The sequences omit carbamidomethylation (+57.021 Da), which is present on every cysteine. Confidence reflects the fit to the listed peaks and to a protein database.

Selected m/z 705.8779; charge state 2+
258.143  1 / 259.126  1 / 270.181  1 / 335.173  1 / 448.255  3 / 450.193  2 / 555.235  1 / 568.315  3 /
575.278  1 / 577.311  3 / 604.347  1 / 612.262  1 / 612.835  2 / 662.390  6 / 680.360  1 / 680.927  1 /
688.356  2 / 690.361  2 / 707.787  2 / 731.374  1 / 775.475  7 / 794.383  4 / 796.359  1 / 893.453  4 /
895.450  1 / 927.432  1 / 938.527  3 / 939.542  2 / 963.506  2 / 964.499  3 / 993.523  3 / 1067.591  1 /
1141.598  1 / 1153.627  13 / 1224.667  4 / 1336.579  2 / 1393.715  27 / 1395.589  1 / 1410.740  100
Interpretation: WASQYLK(+86.04)IMGK
Posterior probability: 90%
Mods: hydroxyisobutyrylation on K7 | Molecular formula: C66H103N15O17S | Precursor mass error: +2.5 ppm | Matched intensity: 67% | Bonds covered: 7 of 10 | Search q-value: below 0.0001 | Precursor neutral mass: 1409.741 Da | Residues the ladder does not order: S3-Q4, M9-K11
Assignments: [(335.173, "y3"), (448.255, "y4"), (568.315, "y9-H2O++"), (577.311, "y9++"), (612.835, "y10++"), (662.390, "y5"), (775.475, "y6"), (938.527, "y7"), (963.506, "b7"), (1153.627, "y9"), (1224.667, "y10"), (1410.740, "parent")]

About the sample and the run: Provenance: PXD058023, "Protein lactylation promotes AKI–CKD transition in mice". The sample originates from Mus musculus. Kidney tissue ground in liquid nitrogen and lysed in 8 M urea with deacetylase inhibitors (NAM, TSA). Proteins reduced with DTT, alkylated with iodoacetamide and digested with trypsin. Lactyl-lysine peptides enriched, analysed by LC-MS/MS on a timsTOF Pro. Recorded for this sample: material: kidney. Protease for the digest: trypsin. Instrument used: timsTOF Pro. Where isotope peaks gave a fragment's charge, it was converted to its singly charged m/z.